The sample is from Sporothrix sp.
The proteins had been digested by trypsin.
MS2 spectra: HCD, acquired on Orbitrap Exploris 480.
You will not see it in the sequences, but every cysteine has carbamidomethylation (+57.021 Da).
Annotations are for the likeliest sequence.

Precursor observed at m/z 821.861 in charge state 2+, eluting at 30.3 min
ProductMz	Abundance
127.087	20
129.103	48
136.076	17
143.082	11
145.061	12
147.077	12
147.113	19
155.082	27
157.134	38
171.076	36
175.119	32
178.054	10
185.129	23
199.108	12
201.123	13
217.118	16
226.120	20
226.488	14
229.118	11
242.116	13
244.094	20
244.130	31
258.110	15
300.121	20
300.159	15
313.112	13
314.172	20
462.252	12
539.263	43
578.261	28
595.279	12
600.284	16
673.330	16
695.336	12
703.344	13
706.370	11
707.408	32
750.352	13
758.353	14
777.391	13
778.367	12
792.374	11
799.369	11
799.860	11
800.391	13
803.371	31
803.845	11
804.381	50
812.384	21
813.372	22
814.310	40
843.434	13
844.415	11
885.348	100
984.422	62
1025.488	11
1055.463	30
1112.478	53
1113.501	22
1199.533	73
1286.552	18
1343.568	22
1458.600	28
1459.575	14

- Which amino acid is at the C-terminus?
  Residue: arginine (R).

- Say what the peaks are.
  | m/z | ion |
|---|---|
| 136.076 | immonium Y |
| 145.061 | internal GS |
| 157.134 | a2 |
| 175.119 | y1 |
| 185.129 | b2 |
| 244.094 | internal ADG |
| 300.159 | b3 |
| 539.263 | y4 |
| 758.353 | b9 |
| 814.310 | y6 |
| 885.348 | y7 |
| 984.422 | y8 |
| 1055.463 | y9 |
| 1112.478 | y10 |
| 1199.533 | y11 |
| 1286.552 | y12 |
| 1343.568 | y13 |
| 1458.600 | y14 |

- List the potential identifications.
  IADGSSGAVACDSYNR
Reliability: confident

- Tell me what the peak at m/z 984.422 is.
  m/z 984.422 represents y8, namely the last 8 residues (VACDSYNR), charge 1+.